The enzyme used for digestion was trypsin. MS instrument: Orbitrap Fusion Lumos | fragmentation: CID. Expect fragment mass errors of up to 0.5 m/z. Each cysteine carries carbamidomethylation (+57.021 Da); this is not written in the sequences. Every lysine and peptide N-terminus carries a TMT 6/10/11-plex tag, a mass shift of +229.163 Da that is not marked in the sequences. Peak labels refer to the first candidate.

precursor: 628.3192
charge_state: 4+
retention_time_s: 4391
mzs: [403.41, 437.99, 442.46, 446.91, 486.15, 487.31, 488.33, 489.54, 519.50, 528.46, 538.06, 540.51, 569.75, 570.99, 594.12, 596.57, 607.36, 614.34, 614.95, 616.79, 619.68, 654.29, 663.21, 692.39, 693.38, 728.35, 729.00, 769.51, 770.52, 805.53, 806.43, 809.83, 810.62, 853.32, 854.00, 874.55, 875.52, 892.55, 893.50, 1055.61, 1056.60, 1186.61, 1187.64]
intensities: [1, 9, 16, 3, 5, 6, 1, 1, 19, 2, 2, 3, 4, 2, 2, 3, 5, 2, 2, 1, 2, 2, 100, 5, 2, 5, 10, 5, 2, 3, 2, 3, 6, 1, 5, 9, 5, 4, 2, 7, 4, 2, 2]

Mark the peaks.
769.51 = y4, 663.21 = y9++, 442.46 = y9+++, 728.35 = y10++, 692.39 = b4, 805.53 = b5, 892.55 = b6, 1055.61 = b7, 1186.61 = b8, 487.31 = y2-NH3, 874.55 = b6-H2O, 437.99 = b6-H2O++, 519.50 = b7-H2O++, 488.33 = y2-NH3 iso1, 693.38 = b4 iso1, 770.52 = y4 iso1, 806.43 = b5 iso1, 875.52 = b6-H2O iso1, 893.50 = b6 iso1, 1056.60 = b7 iso1, 1187.64 = b8 iso1

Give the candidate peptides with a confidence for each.
YPSDISYMPSYHAHQQK
Conf.: 99%

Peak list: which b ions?
b4, b5, b6, b7 and b8.